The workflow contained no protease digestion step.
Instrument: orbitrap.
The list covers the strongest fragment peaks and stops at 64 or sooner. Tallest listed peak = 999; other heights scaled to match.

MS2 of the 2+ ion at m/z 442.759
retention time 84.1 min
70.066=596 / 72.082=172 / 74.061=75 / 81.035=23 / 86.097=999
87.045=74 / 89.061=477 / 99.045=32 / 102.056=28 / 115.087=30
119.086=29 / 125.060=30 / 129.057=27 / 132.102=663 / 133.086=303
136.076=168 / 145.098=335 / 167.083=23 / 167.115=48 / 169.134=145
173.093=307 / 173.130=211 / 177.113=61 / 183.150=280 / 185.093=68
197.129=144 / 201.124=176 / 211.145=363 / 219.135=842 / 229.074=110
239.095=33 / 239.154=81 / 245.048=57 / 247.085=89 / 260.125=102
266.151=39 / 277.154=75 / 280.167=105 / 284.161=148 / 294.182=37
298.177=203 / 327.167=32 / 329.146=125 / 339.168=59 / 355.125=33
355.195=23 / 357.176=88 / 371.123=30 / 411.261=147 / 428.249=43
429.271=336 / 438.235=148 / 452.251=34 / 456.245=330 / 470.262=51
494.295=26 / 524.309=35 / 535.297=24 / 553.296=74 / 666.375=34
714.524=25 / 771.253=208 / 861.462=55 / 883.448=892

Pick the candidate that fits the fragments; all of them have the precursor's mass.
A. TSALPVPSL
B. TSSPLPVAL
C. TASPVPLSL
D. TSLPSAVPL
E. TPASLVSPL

C, sequence TASPVPLSL. Matches among the b and y ions: 5 for A, 1 for B, 9 for C, 1 for D and 3 for E.

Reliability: very high
Ion assignments: 70.066 is immonium P | 72.082 is immonium V | 74.061 is a1 | 86.097 is immonium L/I | 132.102 is y1 | 145.098 is a2 | 167.083 is SP-H2O internal | 169.134 is PV-CO internal | 173.093 is b2 | 183.150 is PL-CO internal | 185.093 is SP internal | 197.129 is PV internal | 201.124 is y2-H2O | 211.145 is PL internal | 219.135 is y2 | 260.125 is b3 | 266.151 is SPV-H2O internal | 280.167 is PLS-H2O internal | 284.161 is SPV internal | 294.182 is PVP internal | 298.177 is PLS internal | 339.168 is b4-H2O | 355.195 is ASPV internal | 357.176 is b4 | 411.261 is y4-H2O | 428.249 is a5 | 429.271 is y4 | 438.235 is b5-H2O | 456.245 is b5 | 494.295 is PVPLS internal | 553.296 is b6 | 666.375 is b7